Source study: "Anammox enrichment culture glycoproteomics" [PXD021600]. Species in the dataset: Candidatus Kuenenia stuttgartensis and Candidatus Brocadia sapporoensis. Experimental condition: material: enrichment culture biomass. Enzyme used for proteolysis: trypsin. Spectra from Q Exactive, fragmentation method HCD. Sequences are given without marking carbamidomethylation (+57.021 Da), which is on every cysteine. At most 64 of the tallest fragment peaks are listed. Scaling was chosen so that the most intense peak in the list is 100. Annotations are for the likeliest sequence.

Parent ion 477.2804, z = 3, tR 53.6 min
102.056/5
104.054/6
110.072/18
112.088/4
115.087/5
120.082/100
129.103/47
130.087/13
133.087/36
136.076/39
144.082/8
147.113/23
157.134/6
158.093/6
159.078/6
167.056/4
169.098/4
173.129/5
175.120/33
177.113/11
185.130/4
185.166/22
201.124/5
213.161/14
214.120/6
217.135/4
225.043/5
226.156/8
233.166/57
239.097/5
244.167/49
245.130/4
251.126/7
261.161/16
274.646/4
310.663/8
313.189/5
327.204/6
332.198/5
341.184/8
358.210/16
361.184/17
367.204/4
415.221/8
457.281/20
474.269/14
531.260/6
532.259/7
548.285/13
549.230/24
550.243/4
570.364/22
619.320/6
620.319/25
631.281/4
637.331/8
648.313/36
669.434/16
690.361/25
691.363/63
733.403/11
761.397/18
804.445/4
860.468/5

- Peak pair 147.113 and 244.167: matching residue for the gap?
  Here the gap is 97.054, a match for proline (P) with its residue mass of 97.053.

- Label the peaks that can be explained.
  112.088 [R-NH3 immonium], 129.103 [y1-H2O], 130.087 [y1-NH3], 136.076 [Y immonium], 147.113 [y1], 226.156 [y2-H2O], 244.167 [y2], 327.204 [internal IVN], 341.184 [y3-NH3], 358.210 [y3], 457.281 [y4], 570.364 [y5], 620.319 [a5], 631.281 [b5-NH3], 648.313 [b5], 669.434 [y6], 733.403 [a6], 761.397 [b6], 860.468 [b7]

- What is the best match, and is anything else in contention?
  NYRDVIVIVNPK
Probability: 99%
Other contenders: n/a
Apparently also in the isolation window: FIAAPFER [z=2] - 175.120 [y1], 261.161 [b2], 332.198 [b3], 548.285 [y4], 619.320 [y5], 690.361 [y6]